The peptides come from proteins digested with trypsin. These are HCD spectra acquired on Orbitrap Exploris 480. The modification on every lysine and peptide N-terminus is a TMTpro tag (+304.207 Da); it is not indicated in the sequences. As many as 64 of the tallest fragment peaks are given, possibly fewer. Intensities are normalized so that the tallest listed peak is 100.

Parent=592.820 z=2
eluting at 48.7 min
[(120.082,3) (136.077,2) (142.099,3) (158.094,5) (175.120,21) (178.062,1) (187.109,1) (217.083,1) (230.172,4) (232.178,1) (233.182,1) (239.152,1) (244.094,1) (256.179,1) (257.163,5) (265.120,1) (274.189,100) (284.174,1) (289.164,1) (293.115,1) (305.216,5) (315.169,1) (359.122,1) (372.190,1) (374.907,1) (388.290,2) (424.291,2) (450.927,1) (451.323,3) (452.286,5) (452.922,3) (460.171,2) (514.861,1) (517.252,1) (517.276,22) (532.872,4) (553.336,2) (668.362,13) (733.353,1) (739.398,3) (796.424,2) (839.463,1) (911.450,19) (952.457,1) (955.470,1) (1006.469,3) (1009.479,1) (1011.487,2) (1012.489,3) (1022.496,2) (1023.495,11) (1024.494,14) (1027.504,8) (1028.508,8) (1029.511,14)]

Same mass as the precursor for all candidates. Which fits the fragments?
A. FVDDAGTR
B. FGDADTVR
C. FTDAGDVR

(C)
Counting the matched b and y ions gives 3 for A, 5 for B and 10 for C.

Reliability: 0.99
Assignments: y2 274.189; y5 517.276; y1 175.120; b6 911.450; b3 668.362; y2-NH3 257.163; y1-NH3 158.094; intact tag 305.216; b1 452.286; imm F 120.082; b4 739.398; a1 424.291; b5 796.424; b2 553.336; internal TD 217.083; y2-H2O 256.179; internal DAG 244.094; y3-NH3 372.190; internal DAGD 359.122; y7 733.353